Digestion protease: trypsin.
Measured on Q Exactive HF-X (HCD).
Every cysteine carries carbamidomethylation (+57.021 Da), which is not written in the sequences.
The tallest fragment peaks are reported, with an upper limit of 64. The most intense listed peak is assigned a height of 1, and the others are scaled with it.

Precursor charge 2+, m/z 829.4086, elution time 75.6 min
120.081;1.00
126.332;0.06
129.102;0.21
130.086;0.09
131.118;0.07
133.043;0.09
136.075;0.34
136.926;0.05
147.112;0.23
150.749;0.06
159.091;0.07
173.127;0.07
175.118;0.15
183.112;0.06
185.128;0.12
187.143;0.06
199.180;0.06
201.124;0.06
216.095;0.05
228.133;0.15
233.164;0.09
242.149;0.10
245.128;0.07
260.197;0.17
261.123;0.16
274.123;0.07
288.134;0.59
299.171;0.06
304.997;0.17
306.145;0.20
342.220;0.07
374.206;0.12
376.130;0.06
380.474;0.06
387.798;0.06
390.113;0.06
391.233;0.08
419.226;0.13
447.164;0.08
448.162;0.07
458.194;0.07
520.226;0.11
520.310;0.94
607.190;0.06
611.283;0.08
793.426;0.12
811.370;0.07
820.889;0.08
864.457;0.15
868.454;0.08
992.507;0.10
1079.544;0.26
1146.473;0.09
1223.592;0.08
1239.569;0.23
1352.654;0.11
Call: GTFLCSQACIPYLK
Confidence: 0.99
Also possible: -
Molecular formula: C74H116N18O21S2 | Calculated mass: 1656.8004 Da | Backbone bonds with an ion: 9 of 13 | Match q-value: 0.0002 | Order taken from the database: G1-F3, C9-I10, P11-Y12
Explained peaks: {"147.11": "y1", "260.20": "y2", "520.31": "y4", "793.43": "y6", "864.46": "y7", "992.51": "y8", "1079.54": "y9", "1239.57": "y10", "1352.65": "y11", "306.15": "b3", "419.23": "b4", "129.10": "y1-H2O", "130.09": "y1-NH3", "611.28": "y10-H2O++", "288.13": "b3-H2O", "391.23": "a4", "820.89": "precursor-NH3++", "216.10": "int SQ", "261.12": "int PY", "274.12": "int LC", "374.21": "int IPY", "447.16": "int CSQA", "120.08": "immonium F", "133.04": "immonium C(cam)", "136.08": "immonium Y"}